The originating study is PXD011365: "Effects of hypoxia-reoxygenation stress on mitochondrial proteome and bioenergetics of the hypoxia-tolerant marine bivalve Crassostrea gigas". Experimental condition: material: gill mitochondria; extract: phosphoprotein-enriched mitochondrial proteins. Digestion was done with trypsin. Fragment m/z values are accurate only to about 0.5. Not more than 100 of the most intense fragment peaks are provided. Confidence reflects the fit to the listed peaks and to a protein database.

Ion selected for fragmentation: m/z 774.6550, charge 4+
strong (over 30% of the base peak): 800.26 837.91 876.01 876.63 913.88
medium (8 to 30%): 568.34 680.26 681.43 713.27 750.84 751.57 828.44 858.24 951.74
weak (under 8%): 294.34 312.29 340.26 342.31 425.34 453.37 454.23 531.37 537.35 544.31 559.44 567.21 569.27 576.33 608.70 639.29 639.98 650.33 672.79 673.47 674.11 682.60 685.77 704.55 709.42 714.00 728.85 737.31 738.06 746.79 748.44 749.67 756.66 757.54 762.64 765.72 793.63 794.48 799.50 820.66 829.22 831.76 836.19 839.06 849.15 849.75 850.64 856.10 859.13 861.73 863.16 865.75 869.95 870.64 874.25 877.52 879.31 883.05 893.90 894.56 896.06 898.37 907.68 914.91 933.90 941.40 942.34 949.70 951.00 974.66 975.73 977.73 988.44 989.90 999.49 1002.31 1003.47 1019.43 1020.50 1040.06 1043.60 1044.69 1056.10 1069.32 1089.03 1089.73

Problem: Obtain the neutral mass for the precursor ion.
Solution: First m/z − 1.00728, then × 4: 3094.591 Da.

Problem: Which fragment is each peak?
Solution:
876.01  y(22)+++
837.91  y(21)+++
876.63  b(15)++
913.88  y(23)+++
858.24  y(14)++ or b(22)+++
750.84  y(19)+++
568.34  b(5)-H2O
713.27  y(18)+++
680.26  y(17)+++
828.44  b(7)-H2O
569.27  b(5)-H2O iso1
951.00  y(16)++

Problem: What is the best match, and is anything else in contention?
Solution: EDLLDIFIVHSVEEIQQLLEAHETFK
ID confidence: secure, 99%
Next best: -

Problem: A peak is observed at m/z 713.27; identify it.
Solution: You are looking at y(18)+++ at m/z 713.27, which corresponds to the last 18 residues (VHSVEEIQQLLEAHETFK), charge 3+.

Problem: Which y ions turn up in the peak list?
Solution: y16, y17, y18, y19, y21, y22 and y23.

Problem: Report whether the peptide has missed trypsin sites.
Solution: No missed sites.

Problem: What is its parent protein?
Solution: Alpha-actinin, sarcomeric (CGI_10003110, K1RH58), residues 519 to 544.